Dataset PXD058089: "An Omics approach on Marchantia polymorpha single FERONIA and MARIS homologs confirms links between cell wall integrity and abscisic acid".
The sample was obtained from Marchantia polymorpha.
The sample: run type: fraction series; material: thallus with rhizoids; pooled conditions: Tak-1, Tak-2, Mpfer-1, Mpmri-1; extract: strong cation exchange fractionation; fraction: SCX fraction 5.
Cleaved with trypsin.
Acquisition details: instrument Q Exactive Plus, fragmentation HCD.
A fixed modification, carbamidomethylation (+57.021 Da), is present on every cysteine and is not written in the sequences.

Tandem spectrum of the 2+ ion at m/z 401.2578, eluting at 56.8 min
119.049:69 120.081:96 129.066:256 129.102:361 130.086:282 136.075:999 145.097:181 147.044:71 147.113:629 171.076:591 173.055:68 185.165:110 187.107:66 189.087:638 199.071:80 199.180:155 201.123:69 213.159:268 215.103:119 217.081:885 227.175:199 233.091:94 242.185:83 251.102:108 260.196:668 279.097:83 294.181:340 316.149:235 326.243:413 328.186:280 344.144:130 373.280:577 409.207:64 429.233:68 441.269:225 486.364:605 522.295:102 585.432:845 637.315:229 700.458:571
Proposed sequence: TDVILLK (high, 99%)
Modifications: none
Theoretical neutral mass: 800.5008 Da
Precursor mass error: +0.4 ppm
Share of listed intensity explained: 70%
Bonds covered: 6 of 6
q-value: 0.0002
Observed mass: 800.501 Da
Stretches of unproven order: none
Matched peaks:
m/z 147.11: y(1)
m/z 260.20: y(2)
m/z 373.28: y(3)
m/z 486.36: y(4)
m/z 585.43: y(5)
m/z 700.46: y(6)
m/z 217.08: b(2)
m/z 316.15: b(3)
m/z 429.23: b(4)
m/z 129.10: y(1)-18
m/z 130.09: y(1)-17
m/z 242.19: y(2)-18
m/z 199.07: b(2)-18
m/z 189.09: a(2)
m/z 185.17: internal-VI-28
m/z 187.11: internal-DV-28
m/z 199.18: internal-IL-28
m/z 213.16: internal-VI
m/z 215.10: internal-DV
m/z 227.18: internal-IL
m/z 326.24: internal-VIL
m/z 328.19: internal-DVI
m/z 441.27: internal-DVIL